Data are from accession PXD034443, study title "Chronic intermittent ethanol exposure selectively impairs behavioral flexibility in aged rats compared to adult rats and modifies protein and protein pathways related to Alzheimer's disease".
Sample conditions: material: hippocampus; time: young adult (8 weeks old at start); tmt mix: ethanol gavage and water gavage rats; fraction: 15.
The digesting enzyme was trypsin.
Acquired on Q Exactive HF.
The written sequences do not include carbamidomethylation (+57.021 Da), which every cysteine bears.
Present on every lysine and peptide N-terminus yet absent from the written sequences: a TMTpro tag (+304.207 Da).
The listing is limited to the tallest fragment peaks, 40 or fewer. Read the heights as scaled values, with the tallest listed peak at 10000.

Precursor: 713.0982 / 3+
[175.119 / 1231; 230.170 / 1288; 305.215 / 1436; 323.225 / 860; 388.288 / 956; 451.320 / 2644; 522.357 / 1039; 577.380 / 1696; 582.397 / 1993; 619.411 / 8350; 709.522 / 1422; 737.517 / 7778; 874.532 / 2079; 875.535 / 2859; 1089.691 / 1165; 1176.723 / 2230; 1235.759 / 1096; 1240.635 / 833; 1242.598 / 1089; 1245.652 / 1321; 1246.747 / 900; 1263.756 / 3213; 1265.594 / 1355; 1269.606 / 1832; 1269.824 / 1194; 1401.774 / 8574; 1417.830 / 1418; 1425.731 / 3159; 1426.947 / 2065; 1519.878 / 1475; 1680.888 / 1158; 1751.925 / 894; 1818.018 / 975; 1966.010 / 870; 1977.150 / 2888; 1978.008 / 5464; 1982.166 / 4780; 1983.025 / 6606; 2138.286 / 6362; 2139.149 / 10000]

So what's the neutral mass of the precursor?
Neutral mass = 3 × (m/z − 1.00728) = 2136.273 Da.

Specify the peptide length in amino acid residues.
Its length is 13 residues.

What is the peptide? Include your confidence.
* KPPSASSPGTPAK (near certain)

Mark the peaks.
mz,ion
305.215,intact tag
451.320,y1
522.357,y2
619.411,y3
709.522,a1
737.517,b1
874.532,y6
1089.691,b5
1176.723,b6
1235.759,a7
1263.756,b7
1417.830,b9

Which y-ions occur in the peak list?
y1, y2, y3 and y6.

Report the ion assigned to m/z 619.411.
The ion y3 gives the peak at m/z 619.411; it corresponds to the last 3 residues (PAK), charge 1+.

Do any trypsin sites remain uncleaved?
Missed sites: 0.